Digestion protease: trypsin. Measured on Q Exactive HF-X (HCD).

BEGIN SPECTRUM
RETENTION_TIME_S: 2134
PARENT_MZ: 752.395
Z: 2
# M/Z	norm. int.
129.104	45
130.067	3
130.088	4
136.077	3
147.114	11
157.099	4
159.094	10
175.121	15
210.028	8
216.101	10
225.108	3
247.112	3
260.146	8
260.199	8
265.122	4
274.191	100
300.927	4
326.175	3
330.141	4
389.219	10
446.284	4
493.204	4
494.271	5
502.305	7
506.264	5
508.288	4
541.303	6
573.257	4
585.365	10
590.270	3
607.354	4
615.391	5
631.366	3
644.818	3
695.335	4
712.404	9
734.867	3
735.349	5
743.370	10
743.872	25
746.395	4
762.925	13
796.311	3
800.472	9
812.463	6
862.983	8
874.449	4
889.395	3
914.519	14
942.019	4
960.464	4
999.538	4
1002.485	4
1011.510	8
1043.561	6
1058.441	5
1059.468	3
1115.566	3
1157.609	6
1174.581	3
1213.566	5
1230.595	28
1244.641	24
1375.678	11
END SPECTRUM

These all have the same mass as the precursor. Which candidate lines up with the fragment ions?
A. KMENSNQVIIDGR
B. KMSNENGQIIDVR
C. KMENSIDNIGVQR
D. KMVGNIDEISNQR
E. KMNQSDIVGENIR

Option B.

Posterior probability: 99%
Assignments: 175.12 = y1, 260.15 = b2, 274.19 = y2, 389.22 = y3, 502.31 = y4, 590.27 = b5, 615.39 = y5, 800.47 = y7, 889.40 = b8, 914.52 = y8, 1002.49 = b9, 1043.56 = y9, 1115.57 = b10, 1157.61 = y10, 1213.57 = b11-NH3, 1230.60 = b11, 1244.64 = y11, 1375.68 = y12